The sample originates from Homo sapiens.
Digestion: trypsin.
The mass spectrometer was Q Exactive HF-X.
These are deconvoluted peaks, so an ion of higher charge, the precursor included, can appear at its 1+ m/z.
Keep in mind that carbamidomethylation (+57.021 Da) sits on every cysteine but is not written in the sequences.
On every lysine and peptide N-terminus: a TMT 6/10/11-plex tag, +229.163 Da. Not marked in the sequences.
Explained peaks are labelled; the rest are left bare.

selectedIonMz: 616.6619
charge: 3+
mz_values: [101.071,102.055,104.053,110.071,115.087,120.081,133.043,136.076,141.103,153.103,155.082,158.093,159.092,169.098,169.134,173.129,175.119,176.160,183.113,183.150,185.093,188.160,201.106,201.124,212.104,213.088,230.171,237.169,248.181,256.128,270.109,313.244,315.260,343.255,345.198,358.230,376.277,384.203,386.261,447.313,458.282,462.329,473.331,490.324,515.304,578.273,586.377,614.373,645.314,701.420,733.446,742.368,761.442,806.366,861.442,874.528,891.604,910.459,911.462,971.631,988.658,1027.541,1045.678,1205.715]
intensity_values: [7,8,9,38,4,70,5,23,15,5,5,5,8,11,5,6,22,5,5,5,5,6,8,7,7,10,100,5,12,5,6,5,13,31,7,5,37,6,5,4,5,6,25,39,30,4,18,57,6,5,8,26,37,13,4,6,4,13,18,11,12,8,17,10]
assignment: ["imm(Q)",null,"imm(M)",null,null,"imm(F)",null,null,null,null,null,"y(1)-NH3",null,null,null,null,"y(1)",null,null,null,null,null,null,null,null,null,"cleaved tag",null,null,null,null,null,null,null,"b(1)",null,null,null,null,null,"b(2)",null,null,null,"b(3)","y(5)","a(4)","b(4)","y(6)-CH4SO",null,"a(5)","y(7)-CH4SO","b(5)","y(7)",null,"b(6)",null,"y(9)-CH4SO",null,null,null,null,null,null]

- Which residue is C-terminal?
  Residue: arginine (R).

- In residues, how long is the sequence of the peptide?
  15 residues in total.

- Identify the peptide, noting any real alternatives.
  DLGVFIPAPMAQGM(+15.99)R
Assignment confidence: 0.90
Competing matches: DLGVFIPAPM(+15.99)AQGMR (0.10)
Same sequence; the site is what is uncertain.